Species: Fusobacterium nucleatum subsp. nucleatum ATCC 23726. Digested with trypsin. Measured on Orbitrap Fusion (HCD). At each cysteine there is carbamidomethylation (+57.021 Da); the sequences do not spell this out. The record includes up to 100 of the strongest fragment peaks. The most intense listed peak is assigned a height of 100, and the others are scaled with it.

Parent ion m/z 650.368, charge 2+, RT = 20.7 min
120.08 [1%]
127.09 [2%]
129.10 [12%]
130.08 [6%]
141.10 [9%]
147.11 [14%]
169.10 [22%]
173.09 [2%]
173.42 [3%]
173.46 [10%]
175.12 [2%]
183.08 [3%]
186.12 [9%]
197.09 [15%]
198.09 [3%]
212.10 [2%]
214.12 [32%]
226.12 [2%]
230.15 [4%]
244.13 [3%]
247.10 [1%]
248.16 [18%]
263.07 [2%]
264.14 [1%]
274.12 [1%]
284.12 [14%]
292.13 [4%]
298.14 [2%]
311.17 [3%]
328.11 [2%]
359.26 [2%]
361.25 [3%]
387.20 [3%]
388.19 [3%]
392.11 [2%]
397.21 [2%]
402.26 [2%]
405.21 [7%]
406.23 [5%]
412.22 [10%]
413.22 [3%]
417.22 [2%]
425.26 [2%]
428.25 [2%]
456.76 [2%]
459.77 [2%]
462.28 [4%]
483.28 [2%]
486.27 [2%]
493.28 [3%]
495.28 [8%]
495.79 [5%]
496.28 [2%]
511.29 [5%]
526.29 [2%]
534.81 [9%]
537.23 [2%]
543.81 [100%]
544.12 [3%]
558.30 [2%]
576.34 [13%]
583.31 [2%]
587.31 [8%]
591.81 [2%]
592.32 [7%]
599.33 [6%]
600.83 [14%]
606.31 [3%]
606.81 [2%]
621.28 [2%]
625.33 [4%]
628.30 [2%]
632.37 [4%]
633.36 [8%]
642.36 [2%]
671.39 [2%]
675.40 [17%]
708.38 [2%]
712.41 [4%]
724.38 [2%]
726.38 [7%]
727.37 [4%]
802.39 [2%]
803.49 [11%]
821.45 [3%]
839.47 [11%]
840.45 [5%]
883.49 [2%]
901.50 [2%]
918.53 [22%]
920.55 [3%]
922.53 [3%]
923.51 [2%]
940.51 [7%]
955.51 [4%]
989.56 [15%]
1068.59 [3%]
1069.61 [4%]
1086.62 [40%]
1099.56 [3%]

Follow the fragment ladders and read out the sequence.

The precursor has m/z 650.368 and charge 2+, which gives a neutral mass of 1298.721 Da.

y series (read from the C-terminus; start 19.018, water plus a proton):
y1 147.11: +128.09 = K
y2 248.16: +101.05 = T
y3 361.25: +113.09 = L/I
y4 462.28: +101.03 = T
y5 576.34: +114.06 = N
y6 675.40: +99.06 = V
y7 803.49: +128.09 = K
y8 918.53: +115.04 = D
y9 989.56: +71.03 = A
y10 1086.62: +97.06 = P
Gap from the last y ion to MH+: 213.11 = a gap that could be G + R, or N + V

b series, reading in from the N-terminus, initial value a proton (1.007):
b2 214.12: +213.11 = a gap that could be G + R, or N + V
b3 311.17: +97.05 = P
b(n) 625.33: +314.16 = a gap that could be K + W

Reading, N- to C-terminus: [213.11 Da]PADKVNTLTK (unresolved stretches are given as masses). Leu and Ile weigh the same, so both are written L.

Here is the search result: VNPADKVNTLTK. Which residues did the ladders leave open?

213.11 Da is VN, whose residues add up to 213.111.
Whole peptide: calculated 1298.719 Da, measured 1298.721.

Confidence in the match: confident, 99%
Annotation:
147.11 → y1
248.16 → y2
361.25 → y3
462.28 → y4
576.34 → y5
675.40 → y6
803.49 → y7
402.26 → y7++
918.53 → y8
459.77 → y8++
989.56 → y9
495.28 → y9++
1086.62 → y10
543.81 → y10++
600.83 → y11++
214.12 → b2
311.17 → b3
625.33 → b6
129.10 → y1-H2O
130.08 → y1-NH3
230.15 → y2-H2O
901.50 → y8-NH3
1068.59 → y10-H2O
1069.61 → y10-NH3
534.81 → y10-H2O++
592.32 → y11-NH3++
197.09 → b2-NH3
186.12 → a2
141.10 → internal PA-CO
169.10 → internal PA
212.10 → internal NP
244.13 → internal DK
284.12 → internal PAD
412.22 → internal PADK
511.29 → internal PADKV